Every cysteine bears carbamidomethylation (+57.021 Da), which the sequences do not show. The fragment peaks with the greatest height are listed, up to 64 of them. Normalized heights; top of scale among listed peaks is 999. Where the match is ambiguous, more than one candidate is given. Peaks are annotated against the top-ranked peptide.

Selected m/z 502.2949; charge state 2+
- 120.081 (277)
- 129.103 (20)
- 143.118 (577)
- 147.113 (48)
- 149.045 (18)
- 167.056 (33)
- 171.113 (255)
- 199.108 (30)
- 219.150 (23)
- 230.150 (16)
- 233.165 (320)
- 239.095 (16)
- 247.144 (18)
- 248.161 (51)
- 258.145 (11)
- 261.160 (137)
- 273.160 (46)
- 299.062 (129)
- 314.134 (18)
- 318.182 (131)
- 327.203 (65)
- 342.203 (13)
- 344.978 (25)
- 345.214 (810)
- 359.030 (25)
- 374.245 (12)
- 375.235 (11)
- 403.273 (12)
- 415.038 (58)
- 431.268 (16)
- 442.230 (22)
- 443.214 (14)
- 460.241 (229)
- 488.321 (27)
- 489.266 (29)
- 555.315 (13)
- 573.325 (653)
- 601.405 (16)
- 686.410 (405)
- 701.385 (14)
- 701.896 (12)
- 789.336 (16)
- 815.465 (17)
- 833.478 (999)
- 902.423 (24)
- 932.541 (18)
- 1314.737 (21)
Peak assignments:
147.11: y1
248.16: y2
345.21: y3
460.24: y4
573.33: y5
686.41: y6
833.48: y7
932.54: y8
171.11: b2
318.18: b3
431.27: b4
129.10: y1-H2O
230.15: y2-H2O
327.20: y3-H2O
442.23: y4-H2O
443.21: y4-NH3
555.32: y5-H2O
815.47: y7-H2O
143.12: a2
403.27: a4
199.11: internal PT
219.15: internal VF-CO
233.17: internal FI-CO
247.14: internal VF
261.16: internal FI
314.13: internal DPT
342.20: internal IID
374.25: internal FII
120.08: immonium F
Rank 1: AVFIIDPTK
Assignment confidence: secure
Next best: none close
Modified residues: none
Theoretical neutral mass: 1002.5750 Da
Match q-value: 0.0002

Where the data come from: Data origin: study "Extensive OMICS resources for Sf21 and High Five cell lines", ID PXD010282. The study's record names Spodoptera frugiperda and Trichoplusia ni. The sample: strain: High Five; material: cells; extract: tryptic peptides, high pH reversed-phase prefractionated; method: MaxQuant Andromeda peak list, HCD FTMS. Proteolysis: trypsin. Charge deconvolution was applied to those fragments whose charge was readable.